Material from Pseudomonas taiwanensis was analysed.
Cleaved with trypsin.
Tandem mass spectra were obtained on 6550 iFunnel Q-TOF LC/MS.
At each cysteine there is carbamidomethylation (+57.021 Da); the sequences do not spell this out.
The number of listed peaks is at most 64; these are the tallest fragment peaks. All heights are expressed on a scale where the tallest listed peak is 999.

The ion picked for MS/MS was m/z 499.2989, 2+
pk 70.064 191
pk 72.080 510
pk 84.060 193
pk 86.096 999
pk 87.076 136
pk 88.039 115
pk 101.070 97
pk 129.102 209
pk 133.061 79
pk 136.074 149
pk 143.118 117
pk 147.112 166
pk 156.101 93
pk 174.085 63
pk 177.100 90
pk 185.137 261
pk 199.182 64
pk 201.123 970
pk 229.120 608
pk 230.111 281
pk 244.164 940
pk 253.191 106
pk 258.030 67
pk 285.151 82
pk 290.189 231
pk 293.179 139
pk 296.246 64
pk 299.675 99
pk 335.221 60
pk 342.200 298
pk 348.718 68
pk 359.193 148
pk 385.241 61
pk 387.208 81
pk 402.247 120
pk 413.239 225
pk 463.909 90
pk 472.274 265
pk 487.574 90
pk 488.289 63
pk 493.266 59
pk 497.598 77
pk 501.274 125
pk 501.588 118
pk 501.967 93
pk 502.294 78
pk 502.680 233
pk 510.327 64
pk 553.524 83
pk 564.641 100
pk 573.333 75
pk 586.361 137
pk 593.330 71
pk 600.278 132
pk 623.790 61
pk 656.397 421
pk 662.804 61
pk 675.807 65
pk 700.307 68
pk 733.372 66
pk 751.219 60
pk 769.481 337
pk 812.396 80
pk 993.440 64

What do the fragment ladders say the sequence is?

The precursor m/z of 499.2989 at charge 2+ translates to a neutral mass of 996.583 Da.

y ladder as read from the C-terminus, with water plus a proton (19.018) as the base:
y1 147.112: +128.094 = K
y2 244.164: +97.052 = P
y3 359.193: +115.029 = D
y4 472.274: +113.081 = L/I
y6 656.397: +184.123 = maybe A + L/I; order not shown
y7 769.481: +113.084 = L/I
From: last y ion; to: whole peptide (MH+); difference: 228.11 = maybe D + L/I, or E + V, or M + P; order not shown

b ladder as read from the N-terminus, with a proton (1.007) as the base:
b2 229.120: +228.113 = maybe D + L/I, or E + V, or M + P; order not shown
b3 342.200: +113.080 = L/I
b4 413.239: +71.039 = A

From b 413.239, y 472.274 and the neutral mass: 113.08 = L/I

Together the steps give [228.113 Da]LALLDPK, with each open stretch written as its mass. Leu and Ile weigh the same, so both are written L.

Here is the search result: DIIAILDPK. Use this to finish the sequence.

228.113 = DI (calculated 228.111)
Total: 996.586 Da calculated, 996.583 Da from the precursor.

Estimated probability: 99%
Explained peaks:
m/z 70.064: P immonium
m/z 86.096: L/I immonium
m/z 88.039: a1
m/z 129.102: y1-18
m/z 147.112: y1
m/z 201.123: a2
m/z 229.120: b2
m/z 244.164: y2
m/z 293.179: y5^2
m/z 342.200: b3
m/z 359.193: y3
m/z 385.241: y7^2
m/z 413.239: b4
m/z 472.274: y4
m/z 656.397: y6
m/z 769.481: y7